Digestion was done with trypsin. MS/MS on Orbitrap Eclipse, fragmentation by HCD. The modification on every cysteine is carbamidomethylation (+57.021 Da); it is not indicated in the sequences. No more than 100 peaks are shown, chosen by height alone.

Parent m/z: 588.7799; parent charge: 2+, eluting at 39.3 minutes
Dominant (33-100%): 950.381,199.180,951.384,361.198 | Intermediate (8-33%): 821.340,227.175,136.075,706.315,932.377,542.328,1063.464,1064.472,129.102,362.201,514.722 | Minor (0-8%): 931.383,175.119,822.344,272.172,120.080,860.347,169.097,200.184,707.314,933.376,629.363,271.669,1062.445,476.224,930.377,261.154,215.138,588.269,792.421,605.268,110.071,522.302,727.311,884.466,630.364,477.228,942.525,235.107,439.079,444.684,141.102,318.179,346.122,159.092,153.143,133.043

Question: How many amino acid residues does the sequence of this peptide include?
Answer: 9 residues.

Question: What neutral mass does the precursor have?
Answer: 1175.545 Da, the result of (m/z minus 1.00728) times 2.

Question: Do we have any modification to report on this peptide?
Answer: Nope.

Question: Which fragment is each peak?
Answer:
175.119 y1
361.198 y2
476.224 y3
605.268 y4
706.315 y5
821.340 y6
950.381 y7
1063.464 y8
227.175 b2
932.377 y7-H2O
199.180 a2
346.122 int. EDT
159.092 imm(W)
200.184 a2 M+1
362.201 y2 M+1
477.228 y3 M+1
707.314 y5 M+1
822.344 y6 M+1
933.376 y7-H2O M+1
951.384 y7 M+1
1064.472 y8 M+1

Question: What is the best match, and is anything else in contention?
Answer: {"LIEDTEDWR": "near certain"}

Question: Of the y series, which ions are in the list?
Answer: y1, y2, y3, y4, y5, y6, y7 and y8.

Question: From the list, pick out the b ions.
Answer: b2.